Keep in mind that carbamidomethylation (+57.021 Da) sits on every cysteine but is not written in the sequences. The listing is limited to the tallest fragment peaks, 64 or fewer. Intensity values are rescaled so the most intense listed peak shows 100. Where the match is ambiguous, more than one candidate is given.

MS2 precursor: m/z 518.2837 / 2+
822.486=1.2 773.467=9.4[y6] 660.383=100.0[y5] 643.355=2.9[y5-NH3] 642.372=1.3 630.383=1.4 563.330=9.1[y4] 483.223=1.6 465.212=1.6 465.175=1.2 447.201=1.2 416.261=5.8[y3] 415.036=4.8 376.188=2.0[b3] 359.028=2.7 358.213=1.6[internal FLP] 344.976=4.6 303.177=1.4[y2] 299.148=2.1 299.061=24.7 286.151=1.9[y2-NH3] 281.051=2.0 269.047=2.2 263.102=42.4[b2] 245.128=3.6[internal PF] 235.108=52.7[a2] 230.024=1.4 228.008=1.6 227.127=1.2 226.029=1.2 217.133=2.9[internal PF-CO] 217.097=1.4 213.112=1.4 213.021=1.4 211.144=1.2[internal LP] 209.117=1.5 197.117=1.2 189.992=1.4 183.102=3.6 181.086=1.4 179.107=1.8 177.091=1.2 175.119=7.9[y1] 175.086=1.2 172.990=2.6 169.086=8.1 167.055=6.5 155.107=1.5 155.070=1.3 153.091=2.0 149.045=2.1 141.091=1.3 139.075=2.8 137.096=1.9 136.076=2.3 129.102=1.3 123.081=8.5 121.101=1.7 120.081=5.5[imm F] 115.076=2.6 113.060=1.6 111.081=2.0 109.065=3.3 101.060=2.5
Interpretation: DFLPFLQR
Probability: 99%
Close rivals: none
Mods: none | Elemental formula: C50H74N12O12 | Calculated mass: 1034.5549 Da | Share of listed intensity explained: 66% | Cleavages seen: 6 of 7 | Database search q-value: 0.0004 | Neutral mass: 1034.553 Da

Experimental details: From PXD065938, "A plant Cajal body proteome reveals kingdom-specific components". This one is from Nicotiana benthamiana. Recorded for this sample: material: leaf; extract: streptavidin-enriched biotinylated proteins; treatment: biotin labelling; method: Q Exactive HF, top7; pooled peak list. Proteolysis was carried out with trypsin. Where isotope peaks gave a fragment's charge, it was converted to its singly charged m/z.